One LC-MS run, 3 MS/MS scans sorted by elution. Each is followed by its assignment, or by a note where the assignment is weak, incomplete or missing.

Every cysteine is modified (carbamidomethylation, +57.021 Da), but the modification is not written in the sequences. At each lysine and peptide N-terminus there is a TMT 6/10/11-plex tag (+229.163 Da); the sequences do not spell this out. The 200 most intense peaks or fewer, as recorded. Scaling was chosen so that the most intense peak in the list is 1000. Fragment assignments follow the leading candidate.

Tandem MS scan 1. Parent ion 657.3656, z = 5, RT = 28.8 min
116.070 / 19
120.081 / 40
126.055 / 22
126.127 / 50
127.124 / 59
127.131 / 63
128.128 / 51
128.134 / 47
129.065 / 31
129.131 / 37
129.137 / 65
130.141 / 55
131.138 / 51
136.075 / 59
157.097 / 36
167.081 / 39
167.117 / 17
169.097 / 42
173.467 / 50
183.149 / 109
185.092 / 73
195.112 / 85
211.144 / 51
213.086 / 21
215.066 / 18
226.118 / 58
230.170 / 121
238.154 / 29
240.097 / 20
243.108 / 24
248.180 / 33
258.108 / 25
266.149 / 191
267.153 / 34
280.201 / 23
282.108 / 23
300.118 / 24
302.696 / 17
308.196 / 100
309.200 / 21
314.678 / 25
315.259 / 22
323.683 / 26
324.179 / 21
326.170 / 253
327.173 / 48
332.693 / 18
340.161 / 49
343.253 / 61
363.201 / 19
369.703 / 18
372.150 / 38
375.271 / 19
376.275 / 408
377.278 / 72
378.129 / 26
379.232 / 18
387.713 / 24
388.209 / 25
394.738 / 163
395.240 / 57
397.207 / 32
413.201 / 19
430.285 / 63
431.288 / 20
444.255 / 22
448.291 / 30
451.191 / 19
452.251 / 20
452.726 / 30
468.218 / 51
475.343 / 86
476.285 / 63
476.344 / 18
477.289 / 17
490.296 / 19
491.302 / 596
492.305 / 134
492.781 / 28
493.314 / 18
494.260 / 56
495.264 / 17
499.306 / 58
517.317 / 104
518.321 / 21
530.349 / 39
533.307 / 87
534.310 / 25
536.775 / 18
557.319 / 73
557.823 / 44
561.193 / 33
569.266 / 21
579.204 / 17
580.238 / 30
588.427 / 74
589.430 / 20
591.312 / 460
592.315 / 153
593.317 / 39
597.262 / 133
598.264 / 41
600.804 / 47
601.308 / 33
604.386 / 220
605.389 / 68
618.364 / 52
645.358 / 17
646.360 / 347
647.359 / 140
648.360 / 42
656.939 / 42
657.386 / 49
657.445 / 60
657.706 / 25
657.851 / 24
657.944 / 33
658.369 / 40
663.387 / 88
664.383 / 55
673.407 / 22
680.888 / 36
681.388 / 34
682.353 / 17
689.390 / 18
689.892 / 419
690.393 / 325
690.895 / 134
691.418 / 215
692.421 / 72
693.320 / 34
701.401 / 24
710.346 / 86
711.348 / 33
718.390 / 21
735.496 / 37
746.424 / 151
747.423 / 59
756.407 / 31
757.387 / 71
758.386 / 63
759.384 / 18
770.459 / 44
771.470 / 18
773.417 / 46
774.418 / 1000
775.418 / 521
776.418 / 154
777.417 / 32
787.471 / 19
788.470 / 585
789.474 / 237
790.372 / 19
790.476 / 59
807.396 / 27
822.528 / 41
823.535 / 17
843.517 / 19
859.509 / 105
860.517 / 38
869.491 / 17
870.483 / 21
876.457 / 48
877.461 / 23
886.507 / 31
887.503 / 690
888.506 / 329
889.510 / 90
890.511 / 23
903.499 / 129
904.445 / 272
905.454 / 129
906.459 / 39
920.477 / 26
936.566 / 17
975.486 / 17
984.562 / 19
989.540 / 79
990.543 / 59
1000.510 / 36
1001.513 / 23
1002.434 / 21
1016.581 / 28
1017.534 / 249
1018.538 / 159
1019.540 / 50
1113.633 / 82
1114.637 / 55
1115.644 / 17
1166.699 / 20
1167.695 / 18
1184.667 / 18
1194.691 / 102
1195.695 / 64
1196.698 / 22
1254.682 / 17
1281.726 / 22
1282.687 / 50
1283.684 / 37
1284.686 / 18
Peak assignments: y1 +K 376.275, y2 +D 491.302, y3 +I 604.386, y3^2 302.696, y4 +S 691.418, y5 +P 788.470, y5^2 394.738, y6 +D 903.499, y6^2 452.251, y7 +I 1016.581, y8 +P 1113.633, y8^2 557.319, y9 +A 1184.667, y10 +P 1281.726, y11^2 +P 689.892, b1 +I 343.253, b2 +S 430.285, b3 +S 517.317, b4 +E 646.360, b5 +Q 774.418, b6 +L 887.503, b7 +P 984.562, b9 +PL 1194.691, y4-18 673.407, y5-18 770.459, y11-18^2 680.888, b3-18 499.306, b5-18 756.407, b5-17 757.387, b6-18 869.491, b6-17 870.483, a1 315.259, a4 618.364, a5 746.424, a6 859.509, a9 1166.699, int(PS-28) 157.097, int(PS-18) 167.081, int(PP-28) 167.117, int(PA) 169.097, int(LP-28) 183.149, int(PS) 185.092, int(PP) 195.112, int(LP) 211.144, int(DP) 213.086, int(PQ) 226.118, int(EQ-18) 240.097, int(QN) 243.108, int(EQ) 258.108, int(PPA) 266.149, int(DPS-18) 282.108, int(DPS) 300.118, int(LPP) 308.196, int(PID) 326.170, int(PQN) 340.161, int(PPAP) 363.201, int(NQE) 372.150, int(LPPA) 379.232, int(APID) 397.207, int(IDPS) 413.201, int(PQNQ) 468.218, int(PPAPI) 476.285, int(PAPID) 494.260, int(PPLPQ) 533.307, int(PPAPID) 591.312, int(PQNQE) 597.262, int(PQNQEL) 710.346, tag ion 230.170, reporter ion 126.127, reporter ion 127.124, reporter ion 127.131, reporter ion 128.128, reporter ion 128.134, reporter ion 129.131, reporter ion 129.137, reporter ion 130.141, reporter ion 131.138, int(PPA)+i 267.153, int(LPP)+i 309.200, int(PID)+i 327.173, y1+i 377.278, y5^2+i 395.240, b2+i 431.288, int(PPAPI)+i 477.289, y2+i 492.305, int(PAPID)+i 495.264, b3+i 518.321, int(PPLPQ)+i 534.310, y8^2+i 557.823, int(PPAPID)+i 592.315, int(PPAPID)+2i 593.317, int(PQNQE)+i 598.264, y3+i 605.389, b4+i 647.359, b4+2i 648.360, y11-18^2+i 681.388, y11^2+i 690.393, y11^2+2i 690.895, y4+i 692.421, int(PQNQEL)+i 711.348, a5+i 747.423, b5-17+i 758.386, b5-17+2i 759.384, b5+i 775.418, b5+2i 776.418, b5+3i 777.417, y5+i 789.474, y5+2i 790.476, a6+i 860.517, b6+i 888.506, b6+2i 889.510, b6+3i 890.511, y8+i 1114.637, y8+2i 1115.644, a9+i 1167.695, b9+i 1195.695, b9+2i 1196.698
Best candidate: ISSEQLPPLPQNQELPPAPIDPSIDK at M+1, 0.95
Monoisotopic mass: 3280.7961 Da
Source protein: Inorganic pyrophosphatase (CTHT_0054290, G0SBP3)
Observed mass: 3281.792 Da (M+1 peak)

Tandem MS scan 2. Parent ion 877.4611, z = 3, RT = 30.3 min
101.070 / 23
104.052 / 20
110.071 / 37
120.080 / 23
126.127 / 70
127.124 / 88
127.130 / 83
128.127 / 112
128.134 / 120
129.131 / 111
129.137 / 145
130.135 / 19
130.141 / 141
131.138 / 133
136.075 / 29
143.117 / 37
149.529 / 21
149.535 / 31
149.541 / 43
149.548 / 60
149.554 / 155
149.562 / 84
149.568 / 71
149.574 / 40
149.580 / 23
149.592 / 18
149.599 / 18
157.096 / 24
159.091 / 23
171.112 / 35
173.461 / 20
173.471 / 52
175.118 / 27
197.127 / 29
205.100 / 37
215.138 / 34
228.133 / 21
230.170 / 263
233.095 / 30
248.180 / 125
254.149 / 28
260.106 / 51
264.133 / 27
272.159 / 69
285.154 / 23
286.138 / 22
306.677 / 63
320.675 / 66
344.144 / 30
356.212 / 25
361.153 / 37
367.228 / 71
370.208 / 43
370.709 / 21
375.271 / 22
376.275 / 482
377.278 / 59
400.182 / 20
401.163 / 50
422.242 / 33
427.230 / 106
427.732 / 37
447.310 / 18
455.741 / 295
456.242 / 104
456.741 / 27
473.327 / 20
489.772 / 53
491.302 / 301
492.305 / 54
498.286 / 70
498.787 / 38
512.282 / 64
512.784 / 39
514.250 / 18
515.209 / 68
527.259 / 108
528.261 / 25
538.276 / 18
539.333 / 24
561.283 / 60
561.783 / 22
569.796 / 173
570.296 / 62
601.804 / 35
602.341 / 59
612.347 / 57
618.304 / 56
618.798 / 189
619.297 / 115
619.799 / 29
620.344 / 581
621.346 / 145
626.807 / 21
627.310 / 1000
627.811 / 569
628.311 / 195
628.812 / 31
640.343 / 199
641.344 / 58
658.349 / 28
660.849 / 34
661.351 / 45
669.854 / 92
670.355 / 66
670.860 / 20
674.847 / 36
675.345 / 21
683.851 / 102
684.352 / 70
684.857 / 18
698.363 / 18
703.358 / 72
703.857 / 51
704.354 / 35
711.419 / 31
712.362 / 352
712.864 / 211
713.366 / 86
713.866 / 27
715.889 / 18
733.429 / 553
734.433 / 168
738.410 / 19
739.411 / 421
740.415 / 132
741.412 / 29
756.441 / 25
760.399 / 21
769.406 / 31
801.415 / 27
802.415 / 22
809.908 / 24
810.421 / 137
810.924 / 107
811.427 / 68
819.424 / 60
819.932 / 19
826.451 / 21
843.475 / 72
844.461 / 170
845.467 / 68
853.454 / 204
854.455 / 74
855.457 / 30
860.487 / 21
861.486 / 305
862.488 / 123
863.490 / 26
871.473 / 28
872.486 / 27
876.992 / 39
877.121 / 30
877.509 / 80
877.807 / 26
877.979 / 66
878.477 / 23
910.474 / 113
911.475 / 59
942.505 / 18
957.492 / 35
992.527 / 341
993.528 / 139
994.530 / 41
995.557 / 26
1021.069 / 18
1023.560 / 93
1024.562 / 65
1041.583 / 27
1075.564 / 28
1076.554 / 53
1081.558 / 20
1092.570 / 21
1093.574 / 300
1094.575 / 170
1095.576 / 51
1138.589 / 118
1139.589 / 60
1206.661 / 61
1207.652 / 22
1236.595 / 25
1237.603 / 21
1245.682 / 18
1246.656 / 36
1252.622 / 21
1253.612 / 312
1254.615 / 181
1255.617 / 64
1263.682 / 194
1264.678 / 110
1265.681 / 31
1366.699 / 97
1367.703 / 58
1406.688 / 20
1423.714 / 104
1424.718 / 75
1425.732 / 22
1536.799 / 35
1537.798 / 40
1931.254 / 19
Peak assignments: y1 +K 376.275, y2 +D 491.302, y3 +E 620.344, y4 +L 733.429, y5 +Q 861.486, y6 +M 992.527, y7 +T 1093.574, y8 +L 1206.661, y9 +G 1263.682, b1 +H 367.228, b2 +C 527.259, b2^2 264.133, b3 +L 640.343, b3^2 320.675, b4 +V 739.411, b4^2 370.208, b5 +N 853.454, b5^2 427.230, b6 +G 910.474, b6^2 455.741, b7 +L 1023.560, b7^2 512.282, b8 +D 1138.589, b8^2 569.796, b9 +D 1253.612, b9^2 627.310, b10 +I 1366.699, b10^2 683.851, b11 +G 1423.714, b11^2 712.362, b12 +L 1536.799, b13^2 +T 819.424, y5-18 843.475, y5-17 844.461, y5-18^2 422.242, y7-18 1075.564, y7-17 1076.554, y9-17 1246.656, b8-17^2 561.283, b9-17 1236.595, b9-18^2 618.304, b9-17^2 618.798, b10-18^2 674.847, b11-17 1406.688, b11-18^2 703.358, b13-18^2 810.421, a3 612.347, a4 711.419, a7 995.557, parent^3 877.121, int(GL-28) 143.117, int(GL) 171.112, int(LT-18) 197.127, int(TM-28) 205.100, int(LT) 215.138, int(TM) 233.095, int(GLT-18) 254.149, int(MQ) 260.106, int(GLT) 272.159, int(NGL) 285.154, int(GLD) 286.138, int(LDD) 344.144, int(TMQ) 361.153, int(NGLD) 400.182, int(GLDD) 401.163, imm. Q 101.070, imm. M 104.052, imm. H 110.071, tag ion 230.170, reporter ion 126.127, reporter ion 127.124, reporter ion 127.130, reporter ion 128.127, reporter ion 128.134, reporter ion 129.131, reporter ion 129.137, reporter ion 130.135, reporter ion 130.141, reporter ion 131.138, b4^2+i 370.709, y1+i 377.278, b5^2+i 427.732, b6^2+i 456.242, b6^2+2i 456.741, y2+i 492.305, b7^2+i 512.784, b2+i 528.261, b8-17^2+i 561.783, b8^2+i 570.296, b9-17^2+i 619.297, b9-17^2+2i 619.799, y3+i 621.346, b9^2+i 627.811, b9^2+2i 628.311, b9^2+3i 628.812, b3+i 641.344, b10-18^2+i 675.345, b10^2+i 684.352, b10^2+2i 684.857, b11-18^2+i 703.857, b11-18^2+2i 704.354, b11^2+i 712.864, b11^2+2i 713.366, b11^2+3i 713.866, y4+i 734.433, b4+i 740.415, b4+2i 741.412, b13-18^2+i 810.924, b13-18^2+2i 811.427, b13^2+i 819.932, y5-17+i 845.467, b5+i 854.455, b5+2i 855.457, y5+i 862.488, y5+2i 863.490, b6+i 911.475, y6+i 993.528, y6+2i 994.530, b7+i 1024.562, y7+i 1094.575, y7+2i 1095.576, b8+i 1139.589, b9-17+i 1237.603, b9+i 1254.615, b9+2i 1255.617, y9+i 1264.678, y9+2i 1265.681, b10+i 1367.703, b11+i 1424.718, b11+2i 1425.732, b12+i 1537.798
Best candidate: HCLVNGLDDIGLTMQLEDK at M+1, 0.99
Monoisotopic mass: 2628.3657 Da
Source protein: 3-isopropylmalate dehydratase (CTHT_0030240, G0S3Q4)
Observed mass: 2629.361 Da (M+1 peak)

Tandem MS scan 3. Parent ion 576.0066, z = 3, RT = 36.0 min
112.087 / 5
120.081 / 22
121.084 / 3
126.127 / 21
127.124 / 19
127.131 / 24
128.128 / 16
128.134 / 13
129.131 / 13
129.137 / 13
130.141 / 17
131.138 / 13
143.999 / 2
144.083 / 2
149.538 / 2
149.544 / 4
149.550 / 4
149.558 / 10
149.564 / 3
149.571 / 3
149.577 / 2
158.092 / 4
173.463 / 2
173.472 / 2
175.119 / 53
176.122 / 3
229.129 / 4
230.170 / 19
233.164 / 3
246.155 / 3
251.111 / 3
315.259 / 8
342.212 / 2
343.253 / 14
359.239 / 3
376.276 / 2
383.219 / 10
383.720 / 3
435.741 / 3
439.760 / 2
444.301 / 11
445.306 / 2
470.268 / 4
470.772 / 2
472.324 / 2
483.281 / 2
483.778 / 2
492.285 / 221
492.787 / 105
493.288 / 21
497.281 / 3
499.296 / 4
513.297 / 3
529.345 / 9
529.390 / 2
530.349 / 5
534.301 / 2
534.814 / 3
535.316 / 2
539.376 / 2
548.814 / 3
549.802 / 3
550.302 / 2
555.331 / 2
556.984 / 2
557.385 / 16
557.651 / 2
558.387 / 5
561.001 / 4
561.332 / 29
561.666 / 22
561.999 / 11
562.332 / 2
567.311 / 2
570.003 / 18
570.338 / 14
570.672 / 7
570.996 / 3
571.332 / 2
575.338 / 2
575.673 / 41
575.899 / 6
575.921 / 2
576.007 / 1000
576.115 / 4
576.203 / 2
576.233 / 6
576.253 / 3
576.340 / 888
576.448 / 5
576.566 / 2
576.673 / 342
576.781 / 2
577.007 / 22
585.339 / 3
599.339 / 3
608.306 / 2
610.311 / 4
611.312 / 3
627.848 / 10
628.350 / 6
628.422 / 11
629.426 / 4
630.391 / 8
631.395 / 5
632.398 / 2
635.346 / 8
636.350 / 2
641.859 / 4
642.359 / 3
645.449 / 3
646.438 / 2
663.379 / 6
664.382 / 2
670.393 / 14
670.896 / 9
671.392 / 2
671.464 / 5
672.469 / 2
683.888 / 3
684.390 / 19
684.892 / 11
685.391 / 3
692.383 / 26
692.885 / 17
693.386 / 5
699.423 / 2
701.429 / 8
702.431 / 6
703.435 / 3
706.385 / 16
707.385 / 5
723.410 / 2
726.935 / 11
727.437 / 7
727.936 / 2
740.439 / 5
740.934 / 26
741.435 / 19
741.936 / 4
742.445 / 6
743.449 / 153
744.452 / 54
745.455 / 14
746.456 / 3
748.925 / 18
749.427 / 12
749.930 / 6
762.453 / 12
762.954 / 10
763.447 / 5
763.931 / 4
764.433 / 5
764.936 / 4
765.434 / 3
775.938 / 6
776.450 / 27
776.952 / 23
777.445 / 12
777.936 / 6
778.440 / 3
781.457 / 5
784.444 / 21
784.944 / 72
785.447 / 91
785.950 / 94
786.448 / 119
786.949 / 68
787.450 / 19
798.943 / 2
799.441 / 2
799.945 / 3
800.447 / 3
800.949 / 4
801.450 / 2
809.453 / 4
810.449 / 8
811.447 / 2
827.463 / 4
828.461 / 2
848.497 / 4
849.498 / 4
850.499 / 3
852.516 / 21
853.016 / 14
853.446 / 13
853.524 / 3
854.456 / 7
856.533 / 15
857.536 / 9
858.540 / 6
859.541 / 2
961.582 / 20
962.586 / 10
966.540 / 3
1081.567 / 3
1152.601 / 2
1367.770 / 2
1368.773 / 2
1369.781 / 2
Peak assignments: -
Best candidate: unidentified
Observed mass: 1724.998 Da

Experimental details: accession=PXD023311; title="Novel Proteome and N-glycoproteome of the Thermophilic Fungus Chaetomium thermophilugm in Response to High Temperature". This sample is of Thermochaetoides thermophila origin. Sample conditions: strain: CGMCC 3.17990; material: mycelium; medium: CCM medium; time: 3 days growth; temperature: 30, 50 and 55 °C mixed in one TMT set; fraction: 17. The sample was digested using trypsin. Acquired on Q Exactive Plus with HCD.